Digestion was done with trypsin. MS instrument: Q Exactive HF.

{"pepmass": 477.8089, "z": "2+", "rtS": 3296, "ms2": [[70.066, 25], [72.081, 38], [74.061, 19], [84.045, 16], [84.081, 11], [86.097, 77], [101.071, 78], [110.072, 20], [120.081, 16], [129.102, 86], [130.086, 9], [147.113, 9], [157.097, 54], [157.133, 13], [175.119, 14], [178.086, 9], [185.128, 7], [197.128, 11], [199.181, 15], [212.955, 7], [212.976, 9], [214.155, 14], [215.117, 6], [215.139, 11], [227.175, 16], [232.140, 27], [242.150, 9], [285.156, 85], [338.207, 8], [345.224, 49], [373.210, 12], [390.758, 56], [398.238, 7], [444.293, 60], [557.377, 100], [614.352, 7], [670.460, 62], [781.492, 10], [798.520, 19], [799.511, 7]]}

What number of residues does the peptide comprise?
The peptide is 9 residues long.

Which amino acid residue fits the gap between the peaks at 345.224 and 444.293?
The two peaks differ by 99.069; this matches valine (V), residue mass 99.068.

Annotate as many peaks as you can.
175.119: y1 +R | 232.140: y2 +G | 345.224: y3 +I | 444.293: y4 +V | 557.377: y5 +L | 670.460: y6 +I | 798.520: y7 +Q | 157.097: b2 +GV | 285.156: b3 +Q | 398.238: b4 +I | 215.117: y2-NH3 | 781.492: y7-NH3 | 129.102: a2 | 199.181: int(IL-CO) | 214.155: int(QI-CO) | 227.175: int(IL) | 242.150: int(QI) | 72.081: V immonium | 84.045: Q-NH3 immonium | 86.097: L/I immonium | 101.071: Q immonium

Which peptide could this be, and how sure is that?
{"GVQILVIGR": "near certain"}

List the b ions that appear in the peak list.
b2, b3 and b4.

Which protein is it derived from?
Mth938 domain-containing protein (AAMDC, Q32PA8), residues 61 to 69.

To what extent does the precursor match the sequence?
Calculation gives m/z 477.8084, hence an error of +1.1 ppm.